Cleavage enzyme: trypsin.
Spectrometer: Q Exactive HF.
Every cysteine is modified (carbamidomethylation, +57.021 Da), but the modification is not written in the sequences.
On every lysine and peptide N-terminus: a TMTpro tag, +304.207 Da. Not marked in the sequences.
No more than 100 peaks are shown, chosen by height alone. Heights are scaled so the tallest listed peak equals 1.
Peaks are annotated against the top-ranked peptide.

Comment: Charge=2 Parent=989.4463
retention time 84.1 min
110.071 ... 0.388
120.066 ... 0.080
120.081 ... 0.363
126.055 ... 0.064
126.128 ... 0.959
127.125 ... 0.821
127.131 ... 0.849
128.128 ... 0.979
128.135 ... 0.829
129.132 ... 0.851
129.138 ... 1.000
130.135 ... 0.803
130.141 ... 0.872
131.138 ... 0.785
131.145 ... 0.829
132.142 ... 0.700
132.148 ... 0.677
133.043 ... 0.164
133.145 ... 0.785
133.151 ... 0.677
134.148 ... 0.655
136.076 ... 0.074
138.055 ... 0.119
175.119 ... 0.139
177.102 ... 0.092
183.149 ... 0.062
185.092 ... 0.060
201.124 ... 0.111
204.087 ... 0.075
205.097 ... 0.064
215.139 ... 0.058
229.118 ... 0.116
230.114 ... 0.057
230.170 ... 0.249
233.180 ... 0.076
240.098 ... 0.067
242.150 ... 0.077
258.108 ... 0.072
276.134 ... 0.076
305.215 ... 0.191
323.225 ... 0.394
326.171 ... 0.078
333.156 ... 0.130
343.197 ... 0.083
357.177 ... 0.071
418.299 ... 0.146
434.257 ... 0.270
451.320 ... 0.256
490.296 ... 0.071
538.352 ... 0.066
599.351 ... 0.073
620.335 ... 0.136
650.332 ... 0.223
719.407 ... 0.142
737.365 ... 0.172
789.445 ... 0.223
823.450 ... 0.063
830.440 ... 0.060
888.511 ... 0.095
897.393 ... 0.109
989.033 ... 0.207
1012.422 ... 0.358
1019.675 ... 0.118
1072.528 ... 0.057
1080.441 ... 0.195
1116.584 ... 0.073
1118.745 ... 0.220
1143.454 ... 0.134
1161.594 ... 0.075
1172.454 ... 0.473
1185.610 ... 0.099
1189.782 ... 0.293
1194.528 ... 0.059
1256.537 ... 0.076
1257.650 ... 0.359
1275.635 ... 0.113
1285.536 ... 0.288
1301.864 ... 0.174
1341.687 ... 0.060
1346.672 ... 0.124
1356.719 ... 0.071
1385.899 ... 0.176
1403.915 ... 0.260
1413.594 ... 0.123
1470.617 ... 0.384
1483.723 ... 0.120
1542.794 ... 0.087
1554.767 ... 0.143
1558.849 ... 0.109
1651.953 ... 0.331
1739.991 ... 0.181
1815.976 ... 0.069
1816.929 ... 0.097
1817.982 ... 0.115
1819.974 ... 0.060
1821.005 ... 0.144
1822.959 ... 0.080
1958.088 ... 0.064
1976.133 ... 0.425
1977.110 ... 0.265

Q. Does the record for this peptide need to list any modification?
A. No modifications to list.

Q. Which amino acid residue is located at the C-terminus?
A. Threonine, written T.

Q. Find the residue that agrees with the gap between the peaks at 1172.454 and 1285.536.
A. The difference is 113.082, which corresponds to leucine or isoleucine (L/I), residue mass 113.084.

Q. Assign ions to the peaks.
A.
m/z 120.066: y1
m/z 120.081: imm F
m/z 126.128: reporter ion
m/z 127.125: reporter ion
m/z 127.131: reporter ion
m/z 128.128: reporter ion
m/z 128.135: reporter ion
m/z 129.132: reporter ion
m/z 129.138: reporter ion
m/z 130.135: reporter ion
m/z 130.141: reporter ion
m/z 131.138: reporter ion
m/z 131.145: reporter ion
m/z 132.142: reporter ion
m/z 132.148: reporter ion
m/z 133.043: imm C(cam)
m/z 133.145: reporter ion
m/z 133.151: reporter ion
m/z 134.148: reporter ion
m/z 215.139: y2-H2O
m/z 305.215: intact tag
m/z 333.156: internal QGF
m/z 343.197: y3-H2O
m/z 434.257: b1
m/z 650.332: b3
m/z 737.365: b4
m/z 897.393: b5
m/z 1012.422: b6
m/z 1172.454: b7
m/z 1285.536: b8
m/z 1413.594: b9
m/z 1470.617: b10

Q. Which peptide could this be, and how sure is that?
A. ESESCDCLQGFQLT
Probability: 0.99

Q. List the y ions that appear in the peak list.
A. y1.